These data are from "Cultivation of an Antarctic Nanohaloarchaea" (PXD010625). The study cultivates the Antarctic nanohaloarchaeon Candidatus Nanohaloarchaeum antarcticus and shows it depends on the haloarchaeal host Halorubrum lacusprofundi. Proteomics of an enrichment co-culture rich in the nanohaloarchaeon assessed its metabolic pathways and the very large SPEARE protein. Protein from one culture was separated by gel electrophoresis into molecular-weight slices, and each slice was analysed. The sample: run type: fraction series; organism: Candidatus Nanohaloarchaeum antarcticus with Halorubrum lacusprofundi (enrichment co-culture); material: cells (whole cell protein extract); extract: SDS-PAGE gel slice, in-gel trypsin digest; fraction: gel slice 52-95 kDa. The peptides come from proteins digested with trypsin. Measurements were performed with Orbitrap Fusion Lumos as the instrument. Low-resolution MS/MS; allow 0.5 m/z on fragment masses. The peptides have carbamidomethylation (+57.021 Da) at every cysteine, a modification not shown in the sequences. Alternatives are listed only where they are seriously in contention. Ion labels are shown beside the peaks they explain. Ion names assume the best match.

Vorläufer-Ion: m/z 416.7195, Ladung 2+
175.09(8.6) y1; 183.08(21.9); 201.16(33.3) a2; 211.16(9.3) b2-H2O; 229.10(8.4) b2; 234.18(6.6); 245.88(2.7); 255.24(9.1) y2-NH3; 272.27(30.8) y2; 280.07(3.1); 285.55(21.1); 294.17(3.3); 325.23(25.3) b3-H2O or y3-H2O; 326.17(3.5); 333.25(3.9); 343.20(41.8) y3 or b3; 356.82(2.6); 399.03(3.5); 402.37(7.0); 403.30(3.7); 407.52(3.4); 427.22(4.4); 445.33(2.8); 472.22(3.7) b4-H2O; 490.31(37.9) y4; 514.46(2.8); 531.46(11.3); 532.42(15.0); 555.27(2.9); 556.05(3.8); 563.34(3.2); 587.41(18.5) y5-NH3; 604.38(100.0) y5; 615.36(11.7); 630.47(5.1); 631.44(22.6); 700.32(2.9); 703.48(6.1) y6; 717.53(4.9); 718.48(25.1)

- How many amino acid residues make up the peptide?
  It has 7 residues.

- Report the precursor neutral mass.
  831.424 Da, found by subtracting 1.00728 from the m/z and multiplying the difference by 2.

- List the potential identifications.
    EVNFAPR	99%